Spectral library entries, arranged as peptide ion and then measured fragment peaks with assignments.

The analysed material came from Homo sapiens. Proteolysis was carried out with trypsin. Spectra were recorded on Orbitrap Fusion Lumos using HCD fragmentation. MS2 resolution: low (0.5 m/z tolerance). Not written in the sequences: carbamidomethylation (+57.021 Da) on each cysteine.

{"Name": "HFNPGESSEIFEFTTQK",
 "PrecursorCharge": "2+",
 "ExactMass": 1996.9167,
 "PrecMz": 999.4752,
 "m_z": [381.22,285.19,257.17,1600.84,399.23,382.22,1599.82,258.18,284.16,1601.84,376.20,624.31,900.53,1098.59,286.20,1714.83,1713.81,477.34,1099.57,753.38,901.62,587.16,985.43,1317.71,400.25,275.24,1001.65,212.08,1375.65,682.37,240.15,1503.78,982.63,398.19,1245.54,986.45,683.37,371.21,1522.81,336.25,1715.74,976.47,1374.62,345.31,801.35,1582.79,991.40,769.28,277.22,1605.79,701.37,1013.55,230.14,625.41,977.58,853.77,1014.56,569.31,416.27,1246.62,684.36,1502.70,175.23,983.43],
 "y": [100.0,81.4,61.7,56.3,46.4,39.7,35.4,29.7,26.7,21.9,20.8,20.1,19.9,19.8,19.7,19.3,17.3,16.4,14.6,14.6,14.1,14.0,13.5,13.2,12.2,11.9,11.5,11.4,11.3,11.0,10.4,10.1,9.7,9.6,9.5,9.1,9.0,8.9,8.8,8.7,8.5,8.4,8.2,8.2,8.1,8.0,7.9,7.7,7.4,7.2,7.1,7.0,6.9,6.9,6.8,6.7,6.6,6.5,6.4,6.4,6.3,6.3,6.2,6.2],
 "ann": ["b3-H2O","b2","a2","","b3","","y14","","","","y3","y5","y7","b10","","y15+i","y15","y4","b10+i","y6","y7+i","","b9","","b3+i","y2","","","","b6","","b13-H2O","","","b11","b9+i","","a3","","","","","b12","","","y14-NH3","","b7","","b14-NH3","","y8","","y5+i","","","","","","b11+i","","y13","",""]}
Est. probability: 90%